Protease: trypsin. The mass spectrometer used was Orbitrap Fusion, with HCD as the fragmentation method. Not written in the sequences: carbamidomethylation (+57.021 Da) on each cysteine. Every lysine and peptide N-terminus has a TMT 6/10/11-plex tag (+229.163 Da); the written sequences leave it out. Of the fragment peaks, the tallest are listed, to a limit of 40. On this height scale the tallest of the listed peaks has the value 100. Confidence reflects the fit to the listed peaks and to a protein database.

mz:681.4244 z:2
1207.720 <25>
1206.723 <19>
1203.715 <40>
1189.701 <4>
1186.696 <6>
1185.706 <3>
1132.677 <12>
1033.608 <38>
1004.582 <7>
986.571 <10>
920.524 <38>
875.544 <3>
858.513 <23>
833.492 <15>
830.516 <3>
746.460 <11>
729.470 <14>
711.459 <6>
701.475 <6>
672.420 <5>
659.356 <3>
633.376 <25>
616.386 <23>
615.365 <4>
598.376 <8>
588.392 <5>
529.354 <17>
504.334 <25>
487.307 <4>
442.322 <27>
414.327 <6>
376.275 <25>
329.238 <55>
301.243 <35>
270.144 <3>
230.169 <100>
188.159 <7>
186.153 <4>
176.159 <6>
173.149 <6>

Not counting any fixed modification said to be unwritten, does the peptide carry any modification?
None to report.

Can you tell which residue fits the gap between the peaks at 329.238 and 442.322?
With a residue mass of 113.084, leucine or isoleucine (L/I) matches the gap of 113.084.

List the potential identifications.
VISSIEQK, 99%

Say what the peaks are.
230.169: whole tag | 301.243: a1 | 329.238: b1 | 376.275: y1 | 414.327: a2 | 442.322: b2 | 487.307: y2-NH3 | 504.334: y2 | 529.354: b3 | 588.392: a4 | 598.376: b4-H2O | 615.365: y3-H2O | 616.386: b4 | 633.376: y3 | 672.420: p-H2O^2 | 701.475: a5 | 711.459: b5-H2O | 729.470: b5 | 746.460: y4 | 830.516: a6 | 833.492: y5 | 858.513: b6 | 920.524: y6 | 986.571: b7 | 1033.608: y7